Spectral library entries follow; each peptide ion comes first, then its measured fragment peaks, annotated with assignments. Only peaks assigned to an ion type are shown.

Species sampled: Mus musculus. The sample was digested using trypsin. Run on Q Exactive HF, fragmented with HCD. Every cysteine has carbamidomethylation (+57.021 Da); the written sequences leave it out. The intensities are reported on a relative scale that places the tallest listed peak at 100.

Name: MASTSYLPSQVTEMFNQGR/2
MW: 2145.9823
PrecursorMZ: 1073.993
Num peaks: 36
120.080 2 Imm-F
136.075 5 Imm-Y
175.089 2 a2
175.118 3 y1
203.084 3 b2
232.139 2 y2
251.101 3 internal SY
272.106 3 b3-H2O
290.113 3 b3
295.140 2 internal PSQ-H2O
313.150 3 internal PSQ
334.137 4 internal TSY-H2O
346.175 3 internal SYL-H2O
352.149 3 internal TSY
360.197 2 y3
364.184 4 internal SYL
373.154 3 b4-H2O
412.217 2 internal PSQV
460.181 3 b5-H2O
621.307 5 y5
641.256 2 b6
697.332 2 y12++
736.331 2 b7-H2O
752.345 7 y6
754.347 2 b7
881.387 4 y7
982.434 12 y8
1081.505 6 y9
1209.559 3 y10
1296.597 5 y11
1375.620 4 y12-H2O
1376.626 5 y12-NH3
1393.646 100 y12
1506.730 14 y13
1669.798 6 y14
1756.836 4 y15
Posterior probability: 99%

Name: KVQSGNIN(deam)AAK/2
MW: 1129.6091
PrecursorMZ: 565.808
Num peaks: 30
129.102 100 y1-H2O
130.086 18 y1-NH3
147.112 29 y1
200.139 6 y2-H2O
200.174 3 a2
210.160 5 b2-H2O
218.149 18 y2
228.135 3 internal VQ
228.170 6 b2
259.104 3 internal SGN
289.186 27 y3
338.217 6 b3-H2O
339.202 2 b3-NH3
356.228 4 b3
372.185 2 internal VQSG
387.161 2 internal QSGN
404.213 30 y4
517.299 5 y5
614.323 6 b6
688.359 7 y7
699.414 3 a7
727.409 5 b7
757.374 3 y8-H2O
775.392 19 y8
842.433 8 b8
885.439 6 y9-H2O
886.425 16 y9-NH3
903.451 12 y9
913.470 3 b9
1002.517 11 y10
Posterior probability: 99%

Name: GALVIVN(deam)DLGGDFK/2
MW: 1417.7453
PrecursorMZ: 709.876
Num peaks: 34
120.081 21 Imm-F
129.066 6 b2
129.102 21 y1-H2O
130.086 9 y1-NH3
147.113 14 y1
171.112 5 internal LG
185.127 3 internal AL
185.164 25 internal LV-CO
201.123 9 internal DL-CO
213.159 14 internal LV
214.156 4 a3
228.133 6 internal LGG
229.116 4 internal DL
231.060 4 internal N(deam)D
242.149 100 b3
276.169 2 y2-H2O
294.180 23 y2
313.223 23 a4
341.217 38 b4
343.160 8 internal DLGG
344.145 5 internal N(deam)DL
401.168 2 internal N(deam)DLG
409.210 3 y3
426.306 4 a5
454.301 5 b5
466.231 7 y4
523.250 15 y5
636.336 24 y6
751.358 20 y7
866.386 45 y8
947.435 5 y9-H2O
965.453 39 y9
1078.538 23 y10
1177.607 6 y11
Posterior probability: 99%